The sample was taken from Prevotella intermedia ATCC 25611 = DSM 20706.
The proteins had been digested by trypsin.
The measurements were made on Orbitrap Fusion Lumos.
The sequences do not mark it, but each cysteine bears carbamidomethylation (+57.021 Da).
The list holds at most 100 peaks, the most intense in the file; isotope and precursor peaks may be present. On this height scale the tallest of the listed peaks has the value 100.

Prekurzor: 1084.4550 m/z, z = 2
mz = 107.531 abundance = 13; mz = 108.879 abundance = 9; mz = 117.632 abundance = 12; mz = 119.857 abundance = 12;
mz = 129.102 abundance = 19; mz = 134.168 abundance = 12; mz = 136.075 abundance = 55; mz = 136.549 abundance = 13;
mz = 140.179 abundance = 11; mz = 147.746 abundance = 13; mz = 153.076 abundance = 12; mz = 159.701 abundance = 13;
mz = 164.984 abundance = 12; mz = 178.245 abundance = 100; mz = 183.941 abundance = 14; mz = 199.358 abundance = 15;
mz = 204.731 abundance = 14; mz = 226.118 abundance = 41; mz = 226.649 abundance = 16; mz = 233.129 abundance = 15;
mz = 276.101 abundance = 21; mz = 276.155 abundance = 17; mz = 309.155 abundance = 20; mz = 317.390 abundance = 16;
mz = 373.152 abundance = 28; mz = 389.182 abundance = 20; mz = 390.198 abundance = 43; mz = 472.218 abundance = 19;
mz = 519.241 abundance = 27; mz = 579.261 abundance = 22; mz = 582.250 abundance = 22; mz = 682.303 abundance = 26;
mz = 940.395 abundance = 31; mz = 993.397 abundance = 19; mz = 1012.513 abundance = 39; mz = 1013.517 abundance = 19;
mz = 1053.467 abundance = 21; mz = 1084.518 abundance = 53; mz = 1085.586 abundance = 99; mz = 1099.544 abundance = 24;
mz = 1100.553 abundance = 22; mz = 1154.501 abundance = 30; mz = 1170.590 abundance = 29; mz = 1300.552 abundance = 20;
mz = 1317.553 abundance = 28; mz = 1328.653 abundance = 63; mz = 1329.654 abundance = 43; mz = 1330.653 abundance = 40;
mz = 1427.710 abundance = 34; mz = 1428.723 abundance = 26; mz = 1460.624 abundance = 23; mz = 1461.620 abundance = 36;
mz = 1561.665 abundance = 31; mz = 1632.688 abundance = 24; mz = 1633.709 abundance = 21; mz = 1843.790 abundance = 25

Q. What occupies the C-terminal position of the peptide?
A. Lysine, written K.

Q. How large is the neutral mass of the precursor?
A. 2166.895 Da, which is the difference m/z − 1.00728 multiplied by 2.

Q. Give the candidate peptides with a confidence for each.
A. YPQM[Oxidation]ATE[Methyl]YDVNGSYENEK
Conf.: 90%

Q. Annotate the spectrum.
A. y2 (276.155); y3 (390.198); y4 (519.241); y5 (682.303); y8 (940.395); y10 (1154.501); y11 (1317.553); y12 (1460.624); y13 (1561.665); y14 (1632.688); b3 (389.182); y1-H2O (129.102); y16-CH4SO (1843.790); b4-CH4SO (472.218); a2 (233.129); internal PQM[Oxidation] (373.152); imm. Y (136.075); y12 iso1 (1461.620)